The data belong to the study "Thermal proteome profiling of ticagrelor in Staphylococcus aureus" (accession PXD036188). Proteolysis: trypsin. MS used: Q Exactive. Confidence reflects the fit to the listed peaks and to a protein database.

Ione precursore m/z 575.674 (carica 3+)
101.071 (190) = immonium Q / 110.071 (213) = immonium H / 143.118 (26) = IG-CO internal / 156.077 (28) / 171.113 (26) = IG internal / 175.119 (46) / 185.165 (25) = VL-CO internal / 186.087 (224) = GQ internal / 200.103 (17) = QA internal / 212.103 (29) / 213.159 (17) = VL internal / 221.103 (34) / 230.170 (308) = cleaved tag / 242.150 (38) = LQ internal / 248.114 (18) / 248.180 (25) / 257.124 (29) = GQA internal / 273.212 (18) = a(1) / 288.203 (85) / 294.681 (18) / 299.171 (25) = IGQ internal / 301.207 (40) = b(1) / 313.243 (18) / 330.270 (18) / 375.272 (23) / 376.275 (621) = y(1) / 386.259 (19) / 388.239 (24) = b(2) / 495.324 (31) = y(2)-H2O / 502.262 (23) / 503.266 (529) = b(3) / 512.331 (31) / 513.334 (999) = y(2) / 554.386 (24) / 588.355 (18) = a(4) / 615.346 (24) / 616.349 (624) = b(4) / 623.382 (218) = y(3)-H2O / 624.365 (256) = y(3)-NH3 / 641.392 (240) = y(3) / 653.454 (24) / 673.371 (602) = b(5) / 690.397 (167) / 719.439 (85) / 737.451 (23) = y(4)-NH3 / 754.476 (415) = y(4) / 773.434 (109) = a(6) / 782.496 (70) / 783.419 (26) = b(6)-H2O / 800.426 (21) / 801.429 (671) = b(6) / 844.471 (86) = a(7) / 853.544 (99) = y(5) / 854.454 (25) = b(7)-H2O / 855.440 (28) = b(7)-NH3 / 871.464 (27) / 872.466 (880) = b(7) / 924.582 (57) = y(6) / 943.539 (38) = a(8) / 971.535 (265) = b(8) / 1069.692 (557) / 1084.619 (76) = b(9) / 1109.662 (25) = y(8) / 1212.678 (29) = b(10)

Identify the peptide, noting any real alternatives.
[TMT6plex]-ASDIGQAVLQHK[TMT6plex] [high, 99%]

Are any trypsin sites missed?
No missed cleavages.

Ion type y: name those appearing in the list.
y1, y2, y3, y4, y5, y6 and y8.